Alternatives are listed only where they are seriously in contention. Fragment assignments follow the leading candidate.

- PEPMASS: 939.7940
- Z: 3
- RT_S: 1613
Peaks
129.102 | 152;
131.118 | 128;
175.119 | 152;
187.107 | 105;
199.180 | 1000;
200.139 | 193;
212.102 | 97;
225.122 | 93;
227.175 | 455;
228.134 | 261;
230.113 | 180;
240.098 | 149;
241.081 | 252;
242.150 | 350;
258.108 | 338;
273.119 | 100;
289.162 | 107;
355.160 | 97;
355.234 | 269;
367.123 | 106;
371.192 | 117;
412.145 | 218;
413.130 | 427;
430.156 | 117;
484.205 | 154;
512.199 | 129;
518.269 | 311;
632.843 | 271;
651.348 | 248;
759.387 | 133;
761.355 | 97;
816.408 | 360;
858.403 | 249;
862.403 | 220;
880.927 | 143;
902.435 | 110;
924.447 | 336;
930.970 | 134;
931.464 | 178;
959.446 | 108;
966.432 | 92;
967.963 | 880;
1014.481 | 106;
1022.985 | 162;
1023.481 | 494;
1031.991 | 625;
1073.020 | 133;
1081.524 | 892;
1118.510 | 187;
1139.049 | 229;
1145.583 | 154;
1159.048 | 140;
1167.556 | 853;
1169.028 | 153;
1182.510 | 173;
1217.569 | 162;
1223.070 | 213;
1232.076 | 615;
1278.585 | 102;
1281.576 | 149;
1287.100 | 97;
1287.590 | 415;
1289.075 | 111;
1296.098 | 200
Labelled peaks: 175.119 [y1] | 289.162 [y3] | 518.269 [y5] | 761.355 [y7] | 862.403 [y8] | 1145.583 [y11] | 651.348 [y12(2+)] | 759.387 [y14(2+)] | 816.408 [y15(2+)] | 880.927 [y16(2+)] | 924.447 [y17(2+)] | 967.963 [y18(2+)] | 1031.991 [y19(2+)] | 1081.524 [y20(2+)] | 1139.049 [y21(2+)] | 1167.556 [y22(2+)] | 1232.076 [y23(2+)] | 1296.098 [y24(2+)] | 227.175 [b2] | 355.234 [b3] | 959.446 [y18-NH3(2+)] | 1022.985 [y19-H2O(2+)] | 1023.481 [y19-NH3(2+)] | 1073.020 [y20-NH3(2+)] | 1159.048 [y22-NH3(2+)] | 1223.070 [y23-H2O(2+)] | 1287.100 [y24-H2O(2+)] | 1287.590 [y24-NH3(2+)] | 199.180 [a2] | 200.139 [internal VQ-CO] | 212.102 [internal TQ-H2O] | 228.134 [internal VQ] | 230.113 [internal TQ] | 240.098 [internal QE-H2O] | 242.150 [internal LQ] | 258.108 [internal QE] | 371.192 [internal LQE] | 430.156 [internal QEGD]
Likeliest peptide: ILQEGDVQSSENSERIGITNETQGGR
Match confidence: almost certain, 99%
Chemical formula: C113H189N37O47
Explained intensity: 74%
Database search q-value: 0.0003
From protein: DUF1960-domain-containing protein (AA0117_g9394, A0A177D7Q7)
Residues whose order the peaks leave open: S13-E14, I16-I18, N20-E21, T22-Q23

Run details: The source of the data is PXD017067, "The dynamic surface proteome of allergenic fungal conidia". Recorded for this sample: organism: Alternaria alternata; material: resting conidia. Digestion of the proteins employed trypsin. Instrument: Q Exactive.